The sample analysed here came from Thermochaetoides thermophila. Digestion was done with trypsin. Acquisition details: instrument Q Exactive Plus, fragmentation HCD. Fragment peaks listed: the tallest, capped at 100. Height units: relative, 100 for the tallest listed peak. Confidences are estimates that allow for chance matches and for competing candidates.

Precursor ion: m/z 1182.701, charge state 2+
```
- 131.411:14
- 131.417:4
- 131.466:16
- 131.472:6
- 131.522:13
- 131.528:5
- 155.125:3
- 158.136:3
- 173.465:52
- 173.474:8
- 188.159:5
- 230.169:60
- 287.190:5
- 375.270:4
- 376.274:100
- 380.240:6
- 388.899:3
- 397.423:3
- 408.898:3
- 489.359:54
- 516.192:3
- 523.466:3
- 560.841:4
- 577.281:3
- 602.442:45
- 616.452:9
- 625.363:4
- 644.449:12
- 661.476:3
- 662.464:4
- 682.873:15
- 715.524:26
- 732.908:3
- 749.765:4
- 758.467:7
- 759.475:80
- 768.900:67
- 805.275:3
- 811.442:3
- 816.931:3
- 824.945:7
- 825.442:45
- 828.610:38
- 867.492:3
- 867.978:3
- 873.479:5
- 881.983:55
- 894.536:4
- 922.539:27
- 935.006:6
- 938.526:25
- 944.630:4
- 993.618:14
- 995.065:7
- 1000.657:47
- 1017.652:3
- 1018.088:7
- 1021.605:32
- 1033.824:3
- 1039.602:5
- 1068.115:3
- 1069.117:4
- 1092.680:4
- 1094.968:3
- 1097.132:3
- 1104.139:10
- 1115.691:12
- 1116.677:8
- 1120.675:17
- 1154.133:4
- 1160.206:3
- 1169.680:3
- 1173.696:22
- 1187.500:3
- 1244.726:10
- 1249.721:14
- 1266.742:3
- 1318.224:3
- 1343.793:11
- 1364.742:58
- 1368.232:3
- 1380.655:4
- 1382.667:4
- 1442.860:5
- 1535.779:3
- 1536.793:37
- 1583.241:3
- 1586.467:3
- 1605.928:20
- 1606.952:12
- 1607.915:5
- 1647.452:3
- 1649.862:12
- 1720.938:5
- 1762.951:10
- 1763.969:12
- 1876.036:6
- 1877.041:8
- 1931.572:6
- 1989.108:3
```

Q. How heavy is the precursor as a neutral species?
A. It comes to 2363.387 Da, via (m/z − 1.00728) × 2.

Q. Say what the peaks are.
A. 376.27 y1 +K(tmt), 489.36 y2 +I, 602.44 y3 +L, 715.52 y4 +L, 828.61 y5 +I, 1000.66 y7 +GD, 1115.69 y8 +D, 1244.73 y9 +E, 1343.79 y10 +V, 1442.86 y11 +V, 1605.93 y12 +Y, 1720.94 y13 +D, 1039.60 y14^2 +K(tmt), 287.19 b1 +(tmt)-G, 644.45 b2 +K(tmt), 759.48 b3 +D, 922.54 b4 +Y, 1021.61 b5 +V, 1120.68 b6 +V, 1249.72 b7 +E, 625.36 b7^2, 1364.74 b8 +D, 682.87 b8^2, 1536.79 b10 +GD, 768.90 b10^2, 1649.86 b11 +I, 825.44 b11^2, 1762.95 b12 +L, 881.98 b12^2, 1876.04 b13 +L, 938.53 b13^2, 1989.11 b14 +I, 995.07 b14^2, 816.93 b11-NH3^2, 873.48 b12-NH3^2, 616.45 a2, 894.54 a4, 1092.68 a6, 1173.70 precursor-H2O^2, 230.17 cleaved tag, 1763.97 b12+i, 1877.04 b13+i

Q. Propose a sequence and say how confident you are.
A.
  (tmt)-GK(tmt)DYVVEDGDILLIK(tmt), 99%

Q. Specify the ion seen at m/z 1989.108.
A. The annotation at m/z 1989.108 is b14, which stands for the first 14 residues (GKDYVVEDGDILLI), charge 1+.